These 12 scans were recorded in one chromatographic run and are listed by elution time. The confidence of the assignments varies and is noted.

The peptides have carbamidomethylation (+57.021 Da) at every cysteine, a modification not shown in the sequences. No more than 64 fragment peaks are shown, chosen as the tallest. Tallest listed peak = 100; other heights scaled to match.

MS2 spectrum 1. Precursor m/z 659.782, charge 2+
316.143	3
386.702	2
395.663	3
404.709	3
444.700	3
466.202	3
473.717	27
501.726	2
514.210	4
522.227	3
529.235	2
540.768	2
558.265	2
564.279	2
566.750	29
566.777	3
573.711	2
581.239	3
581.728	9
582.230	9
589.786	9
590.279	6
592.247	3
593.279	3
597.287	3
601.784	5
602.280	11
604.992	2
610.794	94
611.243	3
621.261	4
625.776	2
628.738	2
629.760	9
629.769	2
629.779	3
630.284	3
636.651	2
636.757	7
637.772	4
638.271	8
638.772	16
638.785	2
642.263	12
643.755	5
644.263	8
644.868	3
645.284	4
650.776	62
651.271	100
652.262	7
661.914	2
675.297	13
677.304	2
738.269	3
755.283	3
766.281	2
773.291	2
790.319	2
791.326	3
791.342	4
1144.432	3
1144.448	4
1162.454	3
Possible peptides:
1. GEADRDTY(ph)RR (0.95)
Fragment assignments:
- y(4), 675.297
- y(5), 790.319
- y(5)++, 395.663
- y(6)++, 473.717
- y(8)++, 566.750
- b(5), 529.235
- b(6), 644.263
- b(9), 1144.448
- y(5)-NH3, 773.291
- y(7)-H2O++, 522.227
- precursor-H3PO4++, 610.794
- precursor-H2O++, 650.776
- precursor-NH3++, 651.271

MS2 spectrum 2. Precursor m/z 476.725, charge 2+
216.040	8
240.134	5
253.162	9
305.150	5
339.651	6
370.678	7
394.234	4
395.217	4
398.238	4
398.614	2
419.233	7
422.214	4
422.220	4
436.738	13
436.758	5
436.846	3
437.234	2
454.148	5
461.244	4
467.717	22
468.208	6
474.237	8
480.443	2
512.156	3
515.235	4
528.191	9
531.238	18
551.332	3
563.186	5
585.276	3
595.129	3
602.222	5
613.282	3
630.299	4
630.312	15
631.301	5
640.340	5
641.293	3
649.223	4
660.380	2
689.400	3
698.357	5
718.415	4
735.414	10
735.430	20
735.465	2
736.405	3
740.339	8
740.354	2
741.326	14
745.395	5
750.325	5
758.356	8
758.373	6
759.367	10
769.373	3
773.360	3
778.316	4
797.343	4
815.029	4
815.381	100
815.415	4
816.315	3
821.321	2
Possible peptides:
1. HGQVY(ph)LR (0.99)
Fragment assignments:
- y(3), 531.238
- y(4), 630.299
- y(5), 758.356
- y(6), 815.381
- b(4), 422.214
- b(6), 778.316
- y(4)-NH3, 613.282
- y(5)-NH3, 741.326
- precursor-H2O++, 467.717
- precursor-NH3++, 468.208
- imm(Y(ph)), 216.040

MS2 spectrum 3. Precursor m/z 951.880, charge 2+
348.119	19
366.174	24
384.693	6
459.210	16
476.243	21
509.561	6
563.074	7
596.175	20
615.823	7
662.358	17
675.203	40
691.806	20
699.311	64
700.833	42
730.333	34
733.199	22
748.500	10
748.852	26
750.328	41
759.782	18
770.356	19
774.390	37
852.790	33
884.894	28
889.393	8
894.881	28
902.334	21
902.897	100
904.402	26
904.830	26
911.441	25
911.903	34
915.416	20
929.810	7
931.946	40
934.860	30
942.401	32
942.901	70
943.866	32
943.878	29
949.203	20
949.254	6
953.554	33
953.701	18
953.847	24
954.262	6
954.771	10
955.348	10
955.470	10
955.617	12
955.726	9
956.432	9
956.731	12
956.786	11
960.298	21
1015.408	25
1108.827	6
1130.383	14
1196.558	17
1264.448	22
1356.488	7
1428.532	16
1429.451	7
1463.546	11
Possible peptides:
1. Y(ph)FDGSGGNNHAVEHYR (0.80)
2. YFDGS(ph)GGNNHAVEHYR (0.05)
Positional isomers that this scan does not fully resolve.
Fragment assignments for the leading candidate:
- y(6), 774.390
- y(7), 911.441
- y(10), 1196.558
- y(13)++, 699.311
- b(13), 1428.532
- precursor-H3PO4++, 902.897

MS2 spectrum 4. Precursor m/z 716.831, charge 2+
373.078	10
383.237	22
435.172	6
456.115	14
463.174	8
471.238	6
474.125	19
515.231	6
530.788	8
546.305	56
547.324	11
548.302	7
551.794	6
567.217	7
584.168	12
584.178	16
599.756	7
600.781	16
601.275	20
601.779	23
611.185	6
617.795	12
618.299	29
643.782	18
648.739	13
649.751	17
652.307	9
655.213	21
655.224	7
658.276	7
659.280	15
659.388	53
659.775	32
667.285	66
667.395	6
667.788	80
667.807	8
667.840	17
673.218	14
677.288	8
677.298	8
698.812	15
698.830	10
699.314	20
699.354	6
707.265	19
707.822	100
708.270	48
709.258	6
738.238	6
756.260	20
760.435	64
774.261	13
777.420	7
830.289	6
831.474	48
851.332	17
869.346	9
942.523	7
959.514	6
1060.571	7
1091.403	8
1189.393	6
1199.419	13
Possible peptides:
1. EY(ph)TQATIYVHK (0.99)
Fragment assignments:
- y(3), 383.237
- y(4), 546.305
- y(5), 659.388
- y(6), 760.435
- y(7), 831.474
- y(8), 959.514
- y(9), 1060.571
- y(9)++, 530.788
- y(10)++, 652.307
- b(2), 373.078
- b(3), 474.125
- b(5), 673.218
- b(6), 774.261
- b(10)++, 643.782
- y(8)-NH3, 942.523
- b(3)-H2O, 456.115
- b(4)-H2O, 584.178
- b(5)-H2O, 655.213
- b(6)-H2O, 756.260
- b(7)-H2O, 869.346
- precursor-H3PO4++, 667.840
- precursor-H2O++, 707.822

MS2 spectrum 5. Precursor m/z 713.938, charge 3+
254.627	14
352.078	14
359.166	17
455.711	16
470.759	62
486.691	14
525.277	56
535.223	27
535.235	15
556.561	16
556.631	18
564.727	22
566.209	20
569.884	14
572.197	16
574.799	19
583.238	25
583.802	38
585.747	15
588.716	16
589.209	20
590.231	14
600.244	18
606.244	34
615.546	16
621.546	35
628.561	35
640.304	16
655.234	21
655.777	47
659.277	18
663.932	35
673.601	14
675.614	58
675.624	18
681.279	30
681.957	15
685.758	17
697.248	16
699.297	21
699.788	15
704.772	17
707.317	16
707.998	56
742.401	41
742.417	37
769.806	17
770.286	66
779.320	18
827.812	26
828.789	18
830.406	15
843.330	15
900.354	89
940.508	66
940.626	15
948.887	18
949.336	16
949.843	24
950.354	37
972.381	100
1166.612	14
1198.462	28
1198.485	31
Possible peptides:
1. ELDQDMVT(ph)EDEDDPGSHK (0.90)
Fragment assignments:
- y(5), 525.277
- y(6), 640.304
- y(10)++, 564.727
- y(11)++, 655.234
- y(12)++, 704.772
- y(13)++, 770.286
- y(14)++, 827.812
- y(16)++, 949.336
- y(5)-NH3++, 254.627
- y(11)-H3PO4++, 606.244
- y(12)-H3PO4++, 655.777
- y(16)-H3PO4++, 900.354
- b(5)-H2O, 583.238
- precursor-H3PO4+++, 681.279
- y(16)++ isotope, 949.843

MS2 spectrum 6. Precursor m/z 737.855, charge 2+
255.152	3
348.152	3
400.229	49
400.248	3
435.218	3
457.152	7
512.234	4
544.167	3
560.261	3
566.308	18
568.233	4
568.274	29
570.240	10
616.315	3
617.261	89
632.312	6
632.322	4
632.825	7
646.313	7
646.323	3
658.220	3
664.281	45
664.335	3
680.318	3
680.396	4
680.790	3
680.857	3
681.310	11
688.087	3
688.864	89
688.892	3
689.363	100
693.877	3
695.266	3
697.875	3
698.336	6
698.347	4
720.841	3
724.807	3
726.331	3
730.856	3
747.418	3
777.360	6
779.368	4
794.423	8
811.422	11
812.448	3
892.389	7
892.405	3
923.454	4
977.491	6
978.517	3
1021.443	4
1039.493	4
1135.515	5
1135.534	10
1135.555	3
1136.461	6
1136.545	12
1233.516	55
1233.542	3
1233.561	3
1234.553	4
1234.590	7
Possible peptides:
1. IKPDEDLPS(ph)PGAR (0.99)
Fragment assignments:
- y(4), 400.229
- y(6), 664.281
- y(7), 777.360
- y(8), 892.389
- y(9), 1021.443
- y(10), 1136.461
- y(11), 1233.516
- y(11)++, 617.261
- y(12)++, 681.310
- b(6), 698.336
- b(7), 811.422
- y(6)-H3PO4, 566.308
- y(8)-H3PO4, 794.423
- y(9)-H3PO4, 923.454
- y(11)-H3PO4, 1135.534
- y(11)-H3PO4++, 568.274
- y(12)-H3PO4++, 632.322
- b(6)-H2O, 680.318
- b(9)-H3PO4, 977.491
- precursor-H3PO4++, 688.864
- PDEDL internal, 570.240
- precursor-H3PO4++ isotope, 689.363
- y(11)-H3PO4 isotope, 1136.545

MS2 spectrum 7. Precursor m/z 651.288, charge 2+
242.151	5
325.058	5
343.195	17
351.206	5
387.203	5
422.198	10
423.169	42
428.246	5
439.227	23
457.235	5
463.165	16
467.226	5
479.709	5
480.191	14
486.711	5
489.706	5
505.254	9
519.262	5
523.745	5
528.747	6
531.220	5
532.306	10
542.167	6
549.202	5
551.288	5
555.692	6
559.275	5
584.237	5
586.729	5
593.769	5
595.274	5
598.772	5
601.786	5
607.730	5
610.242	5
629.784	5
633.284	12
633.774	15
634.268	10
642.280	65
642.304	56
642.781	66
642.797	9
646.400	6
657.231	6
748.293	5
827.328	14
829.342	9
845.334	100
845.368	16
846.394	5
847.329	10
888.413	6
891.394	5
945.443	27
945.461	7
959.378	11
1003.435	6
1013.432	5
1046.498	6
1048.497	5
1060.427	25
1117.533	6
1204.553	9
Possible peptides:
1. QLTNPY(ph)GSWR (0.99)
Fragment assignments:
- y(4), 505.254
- y(5), 748.293
- y(6), 845.334
- y(6)++, 423.169
- y(7), 959.378
- y(7)++, 480.191
- y(8), 1060.427
- b(2), 242.151
- b(3), 343.195
- b(4), 457.235
- y(6)-H2O, 827.328
- b(4)-H2O, 439.227
- precursor-H2O++, 642.280
- precursor-NH3++, 642.781

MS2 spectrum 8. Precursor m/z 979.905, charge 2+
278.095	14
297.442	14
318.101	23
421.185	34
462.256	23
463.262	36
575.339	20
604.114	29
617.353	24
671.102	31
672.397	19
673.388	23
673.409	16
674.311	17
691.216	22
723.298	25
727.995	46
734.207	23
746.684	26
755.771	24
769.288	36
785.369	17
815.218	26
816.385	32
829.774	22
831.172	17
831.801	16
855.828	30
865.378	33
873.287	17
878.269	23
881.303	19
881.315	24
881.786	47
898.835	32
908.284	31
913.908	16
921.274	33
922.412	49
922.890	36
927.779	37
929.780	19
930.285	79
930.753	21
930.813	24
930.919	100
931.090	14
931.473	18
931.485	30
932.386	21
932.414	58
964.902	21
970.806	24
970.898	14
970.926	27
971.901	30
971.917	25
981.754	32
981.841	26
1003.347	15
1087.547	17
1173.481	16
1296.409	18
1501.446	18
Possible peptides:
1. DNWS(ph)SSDGKDDPIEVSK (0.30)
2. DNWSSS(ph)DGKDDPIEVSK (0.30)
3. DNWSS(ph)SDGKDDPIEVSK (0.30)
Positional isomers that this scan does not fully resolve.
Fragment assignments for the leading candidate:
- y(4), 462.256
- y(5), 575.339
- y(6), 672.397
- y(10), 1087.547
- y(15)++, 865.378
- y(15)-H3PO4++, 816.385
- precursor-H3PO4++, 930.919
- precursor-H2O++, 970.898

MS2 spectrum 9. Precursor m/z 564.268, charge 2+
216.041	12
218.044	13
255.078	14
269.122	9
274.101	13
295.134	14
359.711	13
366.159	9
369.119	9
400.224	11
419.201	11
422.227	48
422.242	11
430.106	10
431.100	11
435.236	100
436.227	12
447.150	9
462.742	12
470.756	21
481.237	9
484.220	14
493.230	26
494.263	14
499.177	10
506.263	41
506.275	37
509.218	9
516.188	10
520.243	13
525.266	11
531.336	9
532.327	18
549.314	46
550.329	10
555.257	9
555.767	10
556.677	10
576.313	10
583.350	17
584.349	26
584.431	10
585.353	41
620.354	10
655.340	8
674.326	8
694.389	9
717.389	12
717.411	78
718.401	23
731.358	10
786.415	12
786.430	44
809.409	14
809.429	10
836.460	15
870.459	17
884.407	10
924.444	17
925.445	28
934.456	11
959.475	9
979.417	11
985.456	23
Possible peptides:
1. AATS(ph)PALFNR (0.99)
Fragment assignments:
- y(3), 436.227
- y(4), 549.314
- y(5), 620.354
- y(6), 717.411
- y(7), 884.407
- y(8), 985.456
- y(8)++, 493.230
- y(3)-NH3, 419.201
- y(7)-H3PO4, 786.430
- y(8)-H2O++, 484.220
- b(6)-H3PO4, 481.237
- precursor-H2O++, 555.257

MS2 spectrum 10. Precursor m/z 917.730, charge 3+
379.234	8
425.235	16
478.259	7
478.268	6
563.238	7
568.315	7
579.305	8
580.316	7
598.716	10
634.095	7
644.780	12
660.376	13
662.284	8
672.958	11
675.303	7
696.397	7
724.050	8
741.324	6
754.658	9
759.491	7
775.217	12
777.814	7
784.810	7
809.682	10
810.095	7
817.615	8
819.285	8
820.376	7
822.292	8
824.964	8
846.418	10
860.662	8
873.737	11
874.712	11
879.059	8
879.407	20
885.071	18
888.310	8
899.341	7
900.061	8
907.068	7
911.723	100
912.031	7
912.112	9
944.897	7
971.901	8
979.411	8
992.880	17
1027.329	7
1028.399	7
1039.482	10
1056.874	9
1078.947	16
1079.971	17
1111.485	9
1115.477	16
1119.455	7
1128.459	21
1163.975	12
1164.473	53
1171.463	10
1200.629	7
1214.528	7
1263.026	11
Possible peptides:
1. EPVVATVALTEARDSDS(ph)S(ph)DTDEKR (0.25)
2. EPVVATVALTEARDS(ph)DSS(ph)DTDEKR (0.15)
3. EPVVATVALTEARDSDSS(ph)DT(ph)DEKR (0.10)
4. EPVVATVALTEARDS(ph)DS(ph)SDTDEKR (0.10)
Positional isomers that this scan does not fully resolve.
Fragment assignments for the leading candidate:
- y(16)++, 992.880
- y(17)++, 1028.399
- y(19)++, 1128.459
- y(20)++, 1163.975
- y(22)++, 1263.026
- y(23)+++, 874.712
- b(4), 425.235
- b(7), 696.397
- y(17)-H3PO4++, 979.411
- y(19)-H2O++, 1119.455
- b(5)-H2O, 478.268
- b(6)-H2O, 579.305
- b(13)-H2O++, 660.376
- b(21)-H3PO4++, 1111.485
- precursor-H3PO4+++, 885.071
- precursor-H2O+++, 911.723

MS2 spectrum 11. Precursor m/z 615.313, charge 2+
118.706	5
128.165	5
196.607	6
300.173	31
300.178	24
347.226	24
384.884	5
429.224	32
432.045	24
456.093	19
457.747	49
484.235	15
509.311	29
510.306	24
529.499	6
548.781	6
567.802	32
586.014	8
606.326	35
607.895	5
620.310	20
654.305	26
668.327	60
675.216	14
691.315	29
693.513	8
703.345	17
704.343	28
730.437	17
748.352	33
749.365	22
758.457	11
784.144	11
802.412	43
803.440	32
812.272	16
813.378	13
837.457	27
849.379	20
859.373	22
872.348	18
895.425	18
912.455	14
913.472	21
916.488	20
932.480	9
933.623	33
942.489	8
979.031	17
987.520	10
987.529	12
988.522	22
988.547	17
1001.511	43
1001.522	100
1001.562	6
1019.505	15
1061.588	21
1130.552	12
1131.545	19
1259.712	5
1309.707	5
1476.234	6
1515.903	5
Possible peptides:
1. VEAQVY(ph)ILSK (0.90)
Fragment assignments:
- y(3), 347.226
- y(5), 703.345
- y(6), 802.412
- y(8), 1001.511
- y(9), 1130.552
- y(7)-H2O, 912.455

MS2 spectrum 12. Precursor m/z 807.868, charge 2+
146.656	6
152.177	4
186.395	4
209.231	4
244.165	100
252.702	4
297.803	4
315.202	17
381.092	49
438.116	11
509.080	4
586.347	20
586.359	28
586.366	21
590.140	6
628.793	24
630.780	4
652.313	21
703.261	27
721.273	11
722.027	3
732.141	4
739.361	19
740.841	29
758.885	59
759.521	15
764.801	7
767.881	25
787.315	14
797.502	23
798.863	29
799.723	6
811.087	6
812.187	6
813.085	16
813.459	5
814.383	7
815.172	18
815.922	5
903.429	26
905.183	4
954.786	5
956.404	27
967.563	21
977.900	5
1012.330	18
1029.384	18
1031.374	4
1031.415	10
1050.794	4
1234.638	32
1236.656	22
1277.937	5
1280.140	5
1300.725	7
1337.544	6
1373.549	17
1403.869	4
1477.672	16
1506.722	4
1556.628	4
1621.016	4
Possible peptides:
1. HY(ph)GITS(ph)PISLAAPK (0.75)
2. HY(ph)GIT(ph)SPISLAAPK (0.20)
Positional isomers that this scan does not fully resolve.
Fragment assignments for the leading candidate:
- y(2), 244.165
- y(3), 315.202
- y(6), 586.359
- y(12), 1234.638
- y(13), 1477.672
- b(2), 381.092
- b(3), 438.116
- b(8), 1029.384
- b(6)-H3PO4, 721.273
- precursor-H3PO4++, 758.885
- precursor-H2O++, 798.863

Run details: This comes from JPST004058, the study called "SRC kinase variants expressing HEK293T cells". Species sampled: Homo sapiens. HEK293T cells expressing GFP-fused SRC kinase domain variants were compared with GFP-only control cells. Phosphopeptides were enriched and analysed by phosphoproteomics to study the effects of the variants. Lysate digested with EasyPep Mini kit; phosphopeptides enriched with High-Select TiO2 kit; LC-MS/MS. Sample details: strain: HEK293T; material: cell lysate; extract: TiO2 phosphopeptide enrichment. Cleaved with trypsin.